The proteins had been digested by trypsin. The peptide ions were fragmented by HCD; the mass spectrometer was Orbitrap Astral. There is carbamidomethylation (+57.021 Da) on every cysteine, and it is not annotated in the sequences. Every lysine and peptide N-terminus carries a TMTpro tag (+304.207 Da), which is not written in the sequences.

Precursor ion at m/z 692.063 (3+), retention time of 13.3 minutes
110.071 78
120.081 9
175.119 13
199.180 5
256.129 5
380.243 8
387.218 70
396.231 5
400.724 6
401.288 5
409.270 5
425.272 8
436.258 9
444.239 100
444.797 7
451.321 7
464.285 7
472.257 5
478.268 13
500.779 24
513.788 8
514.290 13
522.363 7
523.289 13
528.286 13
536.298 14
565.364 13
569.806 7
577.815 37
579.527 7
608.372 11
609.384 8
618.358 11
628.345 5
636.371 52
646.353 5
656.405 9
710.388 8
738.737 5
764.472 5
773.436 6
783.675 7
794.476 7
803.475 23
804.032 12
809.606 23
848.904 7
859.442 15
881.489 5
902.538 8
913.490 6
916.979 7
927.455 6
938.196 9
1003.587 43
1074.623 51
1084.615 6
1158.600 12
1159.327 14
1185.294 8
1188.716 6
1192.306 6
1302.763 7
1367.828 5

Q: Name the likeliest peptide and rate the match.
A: MSLHNLATVFGPTLLR
ID confidence: high, 99%
Other candidates: n/a

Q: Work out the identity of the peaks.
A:
- b_5 2+, 444.239
- imm. H, 110.071
- b_4 2+, 387.218
- b_3, 636.371
- y_10, 1074.623
- y_9, 1003.587
- b_8-H2O 2+, 577.815
- b_6 2+, 500.779
- y_7, 803.475
- b_7 2+, 536.298
- y_1, 175.119
- b_2, 523.289
- b_3-H2O, 618.358
- a_3, 608.372
- y_6, 656.405
- imm. F, 120.081
- b_1, 436.258
- y_8, 902.538
- PTLL internal, 425.272
- b_4, 773.436
- y_3, 401.288
- GPT internal, 256.129

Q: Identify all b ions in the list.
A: b1, b2, b3, b4, b5, b6 and b7.

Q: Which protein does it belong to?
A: Active breakpoint cluster region-related protein (ABR, Q12979), residues 791 to 806; number of other genes with the same peptide: 1.

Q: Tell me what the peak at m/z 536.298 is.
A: The peak at m/z 536.298 is the ion b_7 2+, which here means the first 7 residues (MSLHNLA), charge 2+.

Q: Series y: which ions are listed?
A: y1, y3, y6, y7, y8, y9 and y10.